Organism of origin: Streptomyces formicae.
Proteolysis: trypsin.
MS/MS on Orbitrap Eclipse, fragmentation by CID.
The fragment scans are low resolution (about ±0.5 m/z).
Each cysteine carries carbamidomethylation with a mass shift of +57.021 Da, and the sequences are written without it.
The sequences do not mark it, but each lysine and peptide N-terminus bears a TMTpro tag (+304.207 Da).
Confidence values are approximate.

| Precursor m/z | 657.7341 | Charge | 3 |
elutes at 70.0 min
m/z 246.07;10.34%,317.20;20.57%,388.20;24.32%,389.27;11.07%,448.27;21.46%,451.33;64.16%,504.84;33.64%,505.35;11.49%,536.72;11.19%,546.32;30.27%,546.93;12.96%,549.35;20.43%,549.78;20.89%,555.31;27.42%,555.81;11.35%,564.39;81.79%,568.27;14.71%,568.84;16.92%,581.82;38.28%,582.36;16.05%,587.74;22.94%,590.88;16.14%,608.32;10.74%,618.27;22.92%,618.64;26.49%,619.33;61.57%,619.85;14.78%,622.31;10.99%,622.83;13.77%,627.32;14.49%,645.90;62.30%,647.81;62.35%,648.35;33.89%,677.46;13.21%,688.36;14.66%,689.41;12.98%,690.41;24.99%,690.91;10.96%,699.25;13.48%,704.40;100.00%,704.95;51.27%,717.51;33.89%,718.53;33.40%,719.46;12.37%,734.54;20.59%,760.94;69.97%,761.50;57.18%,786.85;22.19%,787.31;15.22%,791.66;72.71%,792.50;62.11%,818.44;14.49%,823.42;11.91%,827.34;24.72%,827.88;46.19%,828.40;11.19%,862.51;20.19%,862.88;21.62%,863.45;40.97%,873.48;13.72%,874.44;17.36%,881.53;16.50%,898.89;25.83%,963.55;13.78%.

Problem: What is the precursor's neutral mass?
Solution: 1970.180 Da, i.e. (m/z − 1.00728) × 3.

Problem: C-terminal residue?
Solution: K, that is, lysine.

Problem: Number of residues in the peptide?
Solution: Residues: 14.

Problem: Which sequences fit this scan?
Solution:
1) VGAPHELTAGGLIK, high, 99%

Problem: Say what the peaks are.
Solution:
b6++ or y10+++ 448.27
y1+ 451.33
b7++ 504.84
y2-H2O+ or b8-H2O++ 546.32
b8++ 555.31
y2+ 564.39
b9++ 590.88
b10++ 619.33
b11++ 647.81
y3+ 677.46
b12++ 704.40
y4+ 734.54
b13++ 760.94
y5+ 791.66
y6+ 862.51
y7+ 963.55

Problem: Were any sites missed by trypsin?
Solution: Zero missed sites.

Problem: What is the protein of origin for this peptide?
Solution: Transcriptional regulator, MarR family (KY5_3116c, A0A291Q9M6), residues 86 to 99.

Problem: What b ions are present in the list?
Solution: b7, b8, b9, b10, b11, b12 and b13.

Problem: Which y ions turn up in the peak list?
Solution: y1, y2, y3, y4, y5, y6 and y7.